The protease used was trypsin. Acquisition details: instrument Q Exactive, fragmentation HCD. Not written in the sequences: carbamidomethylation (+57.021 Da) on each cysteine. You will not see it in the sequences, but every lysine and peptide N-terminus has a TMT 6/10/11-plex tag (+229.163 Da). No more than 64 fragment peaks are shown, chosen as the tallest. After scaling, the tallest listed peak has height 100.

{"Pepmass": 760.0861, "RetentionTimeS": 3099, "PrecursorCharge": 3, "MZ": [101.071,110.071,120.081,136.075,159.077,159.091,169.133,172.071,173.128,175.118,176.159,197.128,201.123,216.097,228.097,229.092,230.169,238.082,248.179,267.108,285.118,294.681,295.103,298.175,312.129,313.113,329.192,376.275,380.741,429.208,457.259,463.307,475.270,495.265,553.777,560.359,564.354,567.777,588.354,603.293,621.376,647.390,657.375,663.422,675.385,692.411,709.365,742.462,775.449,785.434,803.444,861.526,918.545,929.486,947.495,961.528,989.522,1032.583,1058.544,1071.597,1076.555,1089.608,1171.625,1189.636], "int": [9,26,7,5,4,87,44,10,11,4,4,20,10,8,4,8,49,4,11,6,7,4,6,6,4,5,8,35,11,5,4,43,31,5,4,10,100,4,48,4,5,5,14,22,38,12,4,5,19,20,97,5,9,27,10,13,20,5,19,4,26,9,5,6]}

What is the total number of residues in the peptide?
18 residues in total.

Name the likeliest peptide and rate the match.
GSTLSQWSLGNGTPVTSK
Reliability: 99%
Close rivals: none

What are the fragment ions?
376.275: y1 | 463.307: y2 | 564.354: y3 | 663.422: y4 | 380.741: y5^2 | 861.526: y6 | 918.545: y7 | 1032.583: y8 | 1089.608: y9 | 475.270: b3 | 588.354: b4 | 675.385: b5 | 803.444: b6 | 989.522: b7 | 1076.555: b8 | 1189.636: b9 | 742.462: y5-H2O | 1071.597: y9-H2O | 457.259: b3-H2O | 657.375: b5-H2O | 785.434: b6-H2O | 1058.544: b8-H2O | 1171.625: b9-H2O | 560.359: a4 | 647.390: a5 | 775.449: a6 | 961.528: a7 | 159.077: int GT | 169.133: int PV-CO | 172.071: int GN | 173.128: int LS-CO | 197.128: int PV | 201.123: int LS | 216.097: int SQ | 229.092: int GNG | 298.175: int TPV | 101.071: immonium Q | 159.091: immonium W | 230.169: cleaved tag

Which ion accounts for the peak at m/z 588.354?
m/z 588.354 is due to b4, that is, the first 4 residues (GSTL), charge 1+.

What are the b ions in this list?
b3, b4, b5, b6, b7, b8 and b9.

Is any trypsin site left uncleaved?
The peptide contains none.